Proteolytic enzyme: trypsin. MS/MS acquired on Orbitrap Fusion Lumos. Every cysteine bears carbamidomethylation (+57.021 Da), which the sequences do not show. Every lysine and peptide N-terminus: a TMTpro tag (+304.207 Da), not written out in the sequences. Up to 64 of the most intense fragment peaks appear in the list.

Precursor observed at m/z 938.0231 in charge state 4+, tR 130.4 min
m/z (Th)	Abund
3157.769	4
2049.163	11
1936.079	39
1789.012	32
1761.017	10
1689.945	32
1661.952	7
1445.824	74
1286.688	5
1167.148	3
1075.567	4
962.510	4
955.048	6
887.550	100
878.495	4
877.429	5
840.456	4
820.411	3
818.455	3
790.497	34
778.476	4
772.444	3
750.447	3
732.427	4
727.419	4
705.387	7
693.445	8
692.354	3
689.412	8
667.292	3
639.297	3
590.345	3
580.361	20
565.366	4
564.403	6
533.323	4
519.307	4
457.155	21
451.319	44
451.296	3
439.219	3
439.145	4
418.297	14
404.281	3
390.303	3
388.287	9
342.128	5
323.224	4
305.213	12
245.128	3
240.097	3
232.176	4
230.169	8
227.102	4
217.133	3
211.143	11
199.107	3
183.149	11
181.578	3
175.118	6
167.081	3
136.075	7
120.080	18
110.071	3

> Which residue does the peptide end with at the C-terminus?
K (lysine).

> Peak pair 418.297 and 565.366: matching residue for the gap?
For a gap of 147.069, the match is phenylalanine (F), with residue mass 147.068.

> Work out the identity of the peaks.
y(5)	887.550
b(7)	1445.824
y(1)	451.319
b(11)	1936.079
y(4)	790.497
b(10)	1789.012
b(9)	1689.945
internal PEDD	457.155
y(2)	580.361
F immonium	120.080
b(1)	418.297
cleaved tag	305.213
b(12)	2049.163
internal IP	211.143
internal IP-CO	183.149
a(10)	1761.017
y(3)	693.445
a(9)	1661.952
internal EDP	342.128
internal PE	227.102
b(2)	565.366
a(1)	390.303
internal PE-CO	199.107
internal PF-CO	217.133
internal PEDDPL	667.292
internal PF	245.128

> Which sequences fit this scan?
LFGFKEDPFVFIPEDDPLFPPIEK (0.99)

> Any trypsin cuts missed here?
Cleavage was missed after K5, for a total of 1.

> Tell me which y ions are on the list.
y1, y2, y3, y4 and y5.